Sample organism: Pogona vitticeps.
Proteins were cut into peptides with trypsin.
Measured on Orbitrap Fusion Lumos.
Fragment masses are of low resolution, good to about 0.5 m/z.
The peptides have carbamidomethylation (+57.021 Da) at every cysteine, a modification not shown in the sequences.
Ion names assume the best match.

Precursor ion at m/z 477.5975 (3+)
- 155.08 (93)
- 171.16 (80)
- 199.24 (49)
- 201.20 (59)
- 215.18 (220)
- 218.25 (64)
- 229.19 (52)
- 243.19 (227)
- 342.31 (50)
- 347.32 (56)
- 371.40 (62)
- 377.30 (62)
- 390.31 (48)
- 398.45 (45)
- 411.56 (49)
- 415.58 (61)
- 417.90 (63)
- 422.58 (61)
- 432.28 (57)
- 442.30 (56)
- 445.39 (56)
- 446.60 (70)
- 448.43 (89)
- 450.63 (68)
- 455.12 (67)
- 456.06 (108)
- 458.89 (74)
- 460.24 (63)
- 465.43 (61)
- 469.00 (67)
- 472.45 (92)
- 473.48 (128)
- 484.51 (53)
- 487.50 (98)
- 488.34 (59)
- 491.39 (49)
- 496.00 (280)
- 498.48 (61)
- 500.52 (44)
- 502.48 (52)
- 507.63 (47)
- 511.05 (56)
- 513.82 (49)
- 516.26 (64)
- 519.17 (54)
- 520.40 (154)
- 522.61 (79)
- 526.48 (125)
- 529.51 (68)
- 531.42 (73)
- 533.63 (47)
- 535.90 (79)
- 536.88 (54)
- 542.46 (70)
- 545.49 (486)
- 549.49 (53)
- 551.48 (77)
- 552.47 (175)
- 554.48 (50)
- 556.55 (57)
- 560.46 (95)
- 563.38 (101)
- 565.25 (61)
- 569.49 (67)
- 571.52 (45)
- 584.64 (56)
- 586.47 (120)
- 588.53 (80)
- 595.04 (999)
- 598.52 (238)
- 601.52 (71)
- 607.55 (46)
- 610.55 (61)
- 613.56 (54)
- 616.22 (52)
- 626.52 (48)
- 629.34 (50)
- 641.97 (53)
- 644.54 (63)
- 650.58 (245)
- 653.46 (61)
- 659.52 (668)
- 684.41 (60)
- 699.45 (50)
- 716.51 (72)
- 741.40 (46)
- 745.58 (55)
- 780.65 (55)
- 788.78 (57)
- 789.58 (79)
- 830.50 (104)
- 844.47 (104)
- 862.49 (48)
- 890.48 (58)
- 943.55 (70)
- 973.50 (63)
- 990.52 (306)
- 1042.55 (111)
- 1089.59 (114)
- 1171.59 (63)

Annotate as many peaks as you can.
215.18	a2
243.19	b2
342.31	b3
445.39	y4
496.00	y8^2
545.49	y9^2
595.04	y10^2
601.52	y5
650.58	y11-18^2
659.52	y11^2
716.51	y6
830.50	y7
990.52	y8
1089.59	y9

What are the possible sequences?
IEVVCNDRLGKK
Confidence: 99%